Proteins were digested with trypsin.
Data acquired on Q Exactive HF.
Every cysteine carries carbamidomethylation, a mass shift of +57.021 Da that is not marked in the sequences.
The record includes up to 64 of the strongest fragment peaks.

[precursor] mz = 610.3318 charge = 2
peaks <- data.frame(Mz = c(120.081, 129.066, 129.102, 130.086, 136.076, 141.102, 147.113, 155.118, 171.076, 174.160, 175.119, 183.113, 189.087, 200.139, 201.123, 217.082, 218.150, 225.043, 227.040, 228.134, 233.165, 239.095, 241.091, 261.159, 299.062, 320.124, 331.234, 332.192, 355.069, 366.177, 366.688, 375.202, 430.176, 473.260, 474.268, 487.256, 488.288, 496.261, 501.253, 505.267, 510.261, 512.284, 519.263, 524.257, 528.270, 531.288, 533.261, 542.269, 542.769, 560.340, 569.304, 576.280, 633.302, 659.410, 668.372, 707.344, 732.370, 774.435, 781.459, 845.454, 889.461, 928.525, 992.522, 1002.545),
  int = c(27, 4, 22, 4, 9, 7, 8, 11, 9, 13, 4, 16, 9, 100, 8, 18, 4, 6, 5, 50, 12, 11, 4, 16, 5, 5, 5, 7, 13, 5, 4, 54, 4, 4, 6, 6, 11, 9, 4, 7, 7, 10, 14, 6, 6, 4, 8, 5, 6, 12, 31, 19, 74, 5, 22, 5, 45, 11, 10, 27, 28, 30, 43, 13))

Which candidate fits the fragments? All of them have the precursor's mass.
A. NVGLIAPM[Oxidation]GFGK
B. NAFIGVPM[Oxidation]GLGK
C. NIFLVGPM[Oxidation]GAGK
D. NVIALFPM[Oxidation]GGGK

NIFLVGPM[Oxidation]GAGK, labeled C. b and y ions matched in the spectrum: 1 for A, 1 for B, 11 for C and 2 for D.

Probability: 0.98
What each peak is:
  147.113 y1
  332.192 y4
  576.280 y6
  633.302 y7
  732.370 y8
  366.688 y8^2
  845.454 y9
  992.522 y10
  228.134 b2
  375.202 b3
  488.288 b4
  129.102 y1-18
  130.086 y1-17
  512.284 y6-64
  569.304 y7-64
  668.372 y8-64
  781.459 y9-64
  928.525 y10-64
  200.139 a2
  129.066 GA internal
  233.165 IF-28 internal
  261.159 IF internal
  430.176 PM[Oxidation]GAG internal
  120.081 F immonium
Likely interfering peptide: TDIDDVTQLAK/2 at m/z 609.82, with b2 217.082, y2 218.150, y3 331.234, y5 560.340, y6 659.410, y7 774.435, y8 889.461, y9 1002.545